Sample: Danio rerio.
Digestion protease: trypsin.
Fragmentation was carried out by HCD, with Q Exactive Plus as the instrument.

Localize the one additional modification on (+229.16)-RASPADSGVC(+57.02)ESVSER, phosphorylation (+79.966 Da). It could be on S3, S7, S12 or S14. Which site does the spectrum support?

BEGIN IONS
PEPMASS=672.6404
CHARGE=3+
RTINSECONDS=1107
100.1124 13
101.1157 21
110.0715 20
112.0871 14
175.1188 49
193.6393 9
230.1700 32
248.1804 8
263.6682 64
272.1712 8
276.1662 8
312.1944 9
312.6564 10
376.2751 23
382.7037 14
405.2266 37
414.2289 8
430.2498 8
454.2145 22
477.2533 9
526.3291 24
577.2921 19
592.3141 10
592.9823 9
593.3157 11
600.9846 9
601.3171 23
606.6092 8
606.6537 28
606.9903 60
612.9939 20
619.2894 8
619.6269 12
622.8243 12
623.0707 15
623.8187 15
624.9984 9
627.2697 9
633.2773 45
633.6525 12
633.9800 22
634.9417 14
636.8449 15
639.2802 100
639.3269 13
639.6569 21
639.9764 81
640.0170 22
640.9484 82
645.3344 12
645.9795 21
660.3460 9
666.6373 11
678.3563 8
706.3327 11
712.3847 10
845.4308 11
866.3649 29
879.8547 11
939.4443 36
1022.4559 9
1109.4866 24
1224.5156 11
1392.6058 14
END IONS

The position is S3, as in (+229.16)-RAS(+79.97)PADSGVC(+57.02)ESVSER. The evidence from b6++ at 454.2145, y10+ at 1109.4866 and y13+ at 1392.6058 fits S3 and not S7. S3 fits b6++ at 454.2145, y7+ at 866.3649 and y10+ at 1109.4866; the alternative, S12, fails to. It is S3, and not S14, that fits b6++ at 454.2145, y7+ at 866.3649 and y10+ at 1109.4866.

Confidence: very high
Peak assignments: y12-H2O++ (639.28) | precursor-H3PO4+++ (639.98) | b3-H3PO4++ (263.67) | y1+ (175.12) | b6-H3PO4++ (405.23) | tag ion (230.17) | y7+ (866.36) | b3-H3PO4+ (526.33) | y10+ (1109.49) | b6++ (454.21) | y5+ (577.29) | R-NH3 immonium (112.09) | y13+ (1392.61) | precursor-H2O+++ (666.64) | y11+ (1224.52) | y6+ (706.33) | b3++ (312.66) | y9+ (1022.46) | b8-H3PO4++ (477.25) | b4-H3PO4++ (312.19) | b1++ (193.64)